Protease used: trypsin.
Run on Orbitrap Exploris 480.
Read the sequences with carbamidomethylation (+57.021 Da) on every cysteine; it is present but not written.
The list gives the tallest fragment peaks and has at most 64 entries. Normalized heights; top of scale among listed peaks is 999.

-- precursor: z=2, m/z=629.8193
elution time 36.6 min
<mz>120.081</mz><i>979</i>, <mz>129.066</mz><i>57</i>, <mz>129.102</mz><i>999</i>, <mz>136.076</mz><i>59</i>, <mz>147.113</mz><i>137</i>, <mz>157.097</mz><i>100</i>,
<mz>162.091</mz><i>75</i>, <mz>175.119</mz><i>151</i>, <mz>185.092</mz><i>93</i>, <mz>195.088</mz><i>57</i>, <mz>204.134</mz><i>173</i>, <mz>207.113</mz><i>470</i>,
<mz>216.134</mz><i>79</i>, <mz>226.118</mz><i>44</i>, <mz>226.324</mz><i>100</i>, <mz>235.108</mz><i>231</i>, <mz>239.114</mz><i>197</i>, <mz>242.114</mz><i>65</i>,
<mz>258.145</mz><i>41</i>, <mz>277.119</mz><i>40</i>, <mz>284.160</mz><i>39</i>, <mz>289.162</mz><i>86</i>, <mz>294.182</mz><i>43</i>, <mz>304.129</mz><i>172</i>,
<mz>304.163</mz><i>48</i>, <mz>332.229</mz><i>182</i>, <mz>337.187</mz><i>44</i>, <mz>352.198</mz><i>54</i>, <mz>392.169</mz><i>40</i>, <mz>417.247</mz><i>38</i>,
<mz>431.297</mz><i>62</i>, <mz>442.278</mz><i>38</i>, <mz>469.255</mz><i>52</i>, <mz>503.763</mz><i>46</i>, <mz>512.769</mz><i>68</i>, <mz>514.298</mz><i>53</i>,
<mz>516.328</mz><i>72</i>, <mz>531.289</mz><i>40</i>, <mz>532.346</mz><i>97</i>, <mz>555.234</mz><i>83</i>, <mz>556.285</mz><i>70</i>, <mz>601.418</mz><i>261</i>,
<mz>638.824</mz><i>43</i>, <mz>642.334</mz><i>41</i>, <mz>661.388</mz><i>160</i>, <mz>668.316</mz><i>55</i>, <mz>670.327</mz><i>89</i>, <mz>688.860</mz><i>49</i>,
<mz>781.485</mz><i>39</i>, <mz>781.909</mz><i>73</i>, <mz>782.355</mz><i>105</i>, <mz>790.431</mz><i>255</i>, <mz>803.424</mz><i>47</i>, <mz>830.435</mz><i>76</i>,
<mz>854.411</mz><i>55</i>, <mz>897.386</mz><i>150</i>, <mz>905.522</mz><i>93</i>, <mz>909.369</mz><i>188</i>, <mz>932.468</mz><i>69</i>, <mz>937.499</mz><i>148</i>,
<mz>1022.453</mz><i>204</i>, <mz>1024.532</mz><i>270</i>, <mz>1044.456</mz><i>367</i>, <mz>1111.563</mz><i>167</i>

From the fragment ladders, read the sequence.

The precursor at m/z 629.8193, charge 2+, has a neutral mass of 1257.624 Da.

The y ions, taken from the C-terminus, build up from water plus a proton (19.018):
y1 147.113: +128.095 = K
y2 204.134: +57.021 = G
y3 332.229: +128.095 = K
y4 431.297: +99.068 = V
y5 532.346: +101.049 = T
y6 661.388: +129.042 = E
y7 790.431: +129.043 = E
y8 937.499: +147.068 = F
y9 1024.532: +87.033 = S
y10 1111.563: +87.031 = S
How far from the last y ion to MH+? 147.07 = F

Matched to FSSFEETVKGK, 1257.624 Da calc.

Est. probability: 99%
Interpreted peaks: 147.113: y1, 204.134: y2, 332.229: y3, 431.297: y4, 532.346: y5, 661.388: y6, 790.431: y7, 937.499: y8, 469.255: y8^2, 1024.532: y9, 512.769: y9^2, 1111.563: y10, 556.285: y10^2, 235.108: b2, 129.102: y1-H2O, 503.763: y9-H2O^2, 304.129: b3-H2O, 207.113: a2, 277.119: internal FE, 120.081: imm F